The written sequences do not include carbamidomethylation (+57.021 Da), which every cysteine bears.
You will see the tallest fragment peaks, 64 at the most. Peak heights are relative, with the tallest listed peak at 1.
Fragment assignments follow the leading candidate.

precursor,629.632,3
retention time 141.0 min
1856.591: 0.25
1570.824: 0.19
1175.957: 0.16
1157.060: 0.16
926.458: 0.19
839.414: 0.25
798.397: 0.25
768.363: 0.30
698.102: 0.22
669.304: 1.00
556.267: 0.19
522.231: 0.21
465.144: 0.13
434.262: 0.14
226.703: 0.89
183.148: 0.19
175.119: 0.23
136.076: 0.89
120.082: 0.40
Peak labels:
ion	m/z
y1	175.12
y3	522.23
y4	669.30
y5	768.36
y6	839.41
y7	926.46
b5	556.27
b7	798.40
imm F	120.08
imm Y	136.08
Candidate sequences:
  TPEEVIEYSAVFW(diox)ER, very likely
Chemical formula: C86H123N19O29 | Calculated monoisotopic mass: 1885.8734 Da | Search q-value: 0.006 | Order not shown by the fragments: T1-V5, I6-E7, W13-E14

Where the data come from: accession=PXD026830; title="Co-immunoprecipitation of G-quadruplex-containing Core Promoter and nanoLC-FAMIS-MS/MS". Source organism: Homo sapiens. Conditions of this sample: strain: HEK293T; material: nuclear extract; extract: pull-down with biotinylated G4-containing core promoter DNA; treatment: TMPyP4; dose: 20 µM. Digestion of the proteins employed trypsin. Precursors were fragmented using HCD; instrument: Orbitrap Exploris 480.